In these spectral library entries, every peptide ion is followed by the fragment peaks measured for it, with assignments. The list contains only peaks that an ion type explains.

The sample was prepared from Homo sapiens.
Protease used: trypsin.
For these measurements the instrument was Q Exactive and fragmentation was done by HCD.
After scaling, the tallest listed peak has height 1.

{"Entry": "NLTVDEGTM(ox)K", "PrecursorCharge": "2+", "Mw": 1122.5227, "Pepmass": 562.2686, "mass_to_charge": [84.045, 84.081, 86.097, 87.056, 88.040, 102.055, 129.103, 130.086, 147.113, 173.129, 183.113, 187.145, 200.140, 201.123, 211.108, 215.139, 228.135, 294.148, 311.172, 312.157, 329.183, 388.220, 452.216, 517.260, 553.269, 553.760, 581.261, 632.288, 678.274, 696.286, 731.356, 795.356, 832.405, 896.403], "ab": [0.05, 0.08, 0.29, 0.04, 0.17, 0.03, 0.13, 0.04, 0.09, 0.07, 0.16, 0.03, 1.00, 0.05, 0.04, 0.04, 0.32, 0.06, 0.11, 0.03, 0.07, 0.03, 0.07, 0.04, 0.02, 0.03, 0.11, 0.08, 0.03, 0.17, 0.09, 0.16, 0.23, 0.33], "ion": ["immonium E-H2O", "immonium K-NH3", "immonium L/I", "a1+", "immonium D", "immonium E", "y1-H2O+", "y1-NH3+", "y1+", "internal TV-CO", "internal TV-H2O", "internal LT-CO", "a2+", "internal TV", "b2-NH3+", "internal LT", "b2+", "y2+", "b3-H2O+", "b3-NH3+", "b3+", "y4-CH4SO+", "y4+", "y5-CH4SO+", "prec-H2O++", "prec-NH3++", "y5+", "y6-CH4SO+", "y6-H2O+", "y6+", "y7-CH4SO+", "y7+", "y8-CH4SO+", "y8+"]}
Posterior probability: 99%

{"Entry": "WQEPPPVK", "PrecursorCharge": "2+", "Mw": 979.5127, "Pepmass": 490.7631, "mass_to_charge": [70.066, 72.082, 84.045, 84.081, 101.071, 102.055, 129.102, 130.086, 147.113, 159.092, 298.119, 315.144, 343.236, 388.719, 391.235, 440.287, 537.339, 648.372, 666.382, 776.432, 794.439], "ab": [0.59, 0.87, 0.22, 0.39, 0.16, 0.26, 0.61, 0.57, 0.58, 1.00, 0.29, 0.25, 0.12, 0.09, 0.10, 0.35, 0.78, 0.24, 0.15, 0.30, 0.09], "ion": ["immonium P", "immonium V", "immonium E-H2O", "immonium K-NH3", "immonium Q", "immonium E", "y1-H2O+", "y1-NH3+", "y1+", "immonium W", "b2-NH3+", "b2+", "y3+", "y7-H2O++", "internal PPPV", "y4+", "y5+", "y6-H2O+", "y6+", "y7-H2O+", "y7+"]}
Posterior probability: 99%

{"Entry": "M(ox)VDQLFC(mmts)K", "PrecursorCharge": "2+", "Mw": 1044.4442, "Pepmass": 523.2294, "mass_to_charge": [84.045, 84.081, 86.097, 101.071, 120.081, 129.102, 130.086, 147.113, 183.113, 219.116, 247.111, 296.109, 357.176, 443.177, 491.229, 556.260, 667.290, 684.315, 686.346, 799.345], "ab": [0.11, 0.30, 0.89, 0.10, 0.36, 0.43, 0.24, 0.48, 0.08, 1.00, 0.13, 0.36, 0.14, 0.28, 0.29, 0.11, 0.10, 0.10, 0.07, 0.31], "ion": ["immonium Q-NH3", "immonium K-NH3", "immonium L/I", "immonium Q", "immonium F", "y1-H2O+", "y1-NH3+", "y1+", "b2-CH4SO+", "a2+", "b2+", "y2+", "internal DQL", "y3+", "prec-CH4SO++", "y4+", "y5-NH3+", "y5+", "b6-CH4SO+", "y6+"]}
Posterior probability: 99%

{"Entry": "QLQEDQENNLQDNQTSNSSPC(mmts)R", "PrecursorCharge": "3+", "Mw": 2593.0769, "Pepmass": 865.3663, "mass_to_charge": [214.155, 224.139, 225.123, 229.093, 242.150, 244.092, 258.108, 352.197, 353.181, 355.123, 358.136, 370.208, 373.135, 404.142, 421.168, 481.241, 482.225, 486.196, 499.251, 508.201, 595.232, 596.263, 597.251, 614.280, 682.770, 709.274, 724.328, 725.315, 742.337, 779.282, 796.307, 853.367, 854.354, 871.380, 897.355, 967.411, 985.424, 1008.388, 1025.413, 1081.453, 1082.442, 1099.465, 1122.429, 1139.456, 1195.527, 1237.458, 1254.485, 1364.535, 1365.521, 1382.542], "ab": [0.27, 0.08, 0.16, 0.09, 0.27, 0.18, 0.21, 0.09, 0.50, 0.11, 0.16, 0.17, 0.15, 0.09, 0.93, 0.10, 0.16, 0.09, 0.11, 0.51, 0.35, 0.18, 0.16, 0.12, 0.08, 0.36, 0.11, 0.12, 0.12, 0.09, 0.81, 0.12, 0.20, 0.11, 1.00, 0.09, 0.09, 0.10, 0.24, 0.14, 0.24, 0.20, 0.10, 0.32, 0.22, 0.24, 0.62, 0.08, 0.26, 0.38], "ion": ["a2+", "b2-H2O+", "b2-NH3+", "internal NN", "b2+", "internal DQ", "internal QE", "b3-H2O+", "b3-NH3+", "internal QED-H2O", "internal ENN", "b3+", "internal QED", "y3-NH3+", "y3+", "b4-H2O+", "b4-NH3+", "internal QENN", "b4+", "y4+", "y5+", "b5-H2O+", "b5-NH3+", "b5+", "y12-H2O++", "y6+", "b6-H2O+", "b6-NH3+", "b6+", "y7-NH3+", "y7+", "b7-H2O+", "b7-NH3+", "b7+", "y8+", "b8-H2O+", "b8+", "y9-NH3+", "y9+", "b9-H2O+", "b9-NH3+", "b9+", "y10-NH3+", "y10+", "b10-NH3+", "y11-NH3+", "y11+", "y12-H2O+", "y12-NH3+", "y12+"]}
Posterior probability: 99%

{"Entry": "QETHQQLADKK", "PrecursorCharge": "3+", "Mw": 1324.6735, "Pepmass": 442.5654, "mass_to_charge": [101.072, 110.072, 129.103, 129.594, 130.087, 147.113, 241.082, 258.109, 275.208, 303.636, 367.665, 368.160, 390.235, 407.230, 424.203, 436.562, 436.893, 461.271, 478.205, 479.191, 517.239, 534.794, 574.357, 607.251, 624.276, 735.306], "ab": [0.34, 0.49, 1.00, 0.09, 0.22, 0.42, 0.21, 0.08, 0.53, 0.09, 0.22, 0.13, 0.13, 0.09, 0.16, 0.26, 0.28, 0.33, 0.13, 0.09, 0.12, 0.12, 0.18, 0.11, 0.20, 0.28], "ion": ["a1+", "immonium H", "y1-H2O+", "y2-NH3++", "y1-NH3+", "y1+", "b2-NH3+", "b2+", "y2+", "b5-H2O++", "b6-H2O++", "b6-NH3++", "y3+", "y7-NH3++", "b7-H2O++", "prec-H2O+++", "prec-NH3+++", "y4+", "b4-H2O+", "b4-NH3+", "b9-H2O++", "y9++", "y5+", "b5-NH3+", "b5+", "b6-NH3+"]}
Posterior probability: 99%

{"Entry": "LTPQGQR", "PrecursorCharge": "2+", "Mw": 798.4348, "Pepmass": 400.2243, "mass_to_charge": [70.066, 74.061, 84.045, 86.097, 101.071, 175.119, 187.144, 198.124, 215.139, 226.119, 284.646, 293.159, 343.684, 360.199, 391.221, 488.258, 568.288, 585.311], "ab": [0.45, 0.03, 0.02, 0.33, 0.05, 0.07, 0.32, 0.02, 0.20, 0.07, 0.12, 1.00, 0.03, 0.12, 0.04, 0.13, 0.03, 0.45], "ion": ["immonium P", "immonium T", "immonium Q-NH3", "immonium L/I", "immonium Q", "y1+", "a2+", "internal PQ-CO", "b2+", "internal PQ", "y5-NH3++", "y5++", "y6++", "y3+", "prec-H2O++", "y4+", "y5-NH3+", "y5+"]}
Posterior probability: 99%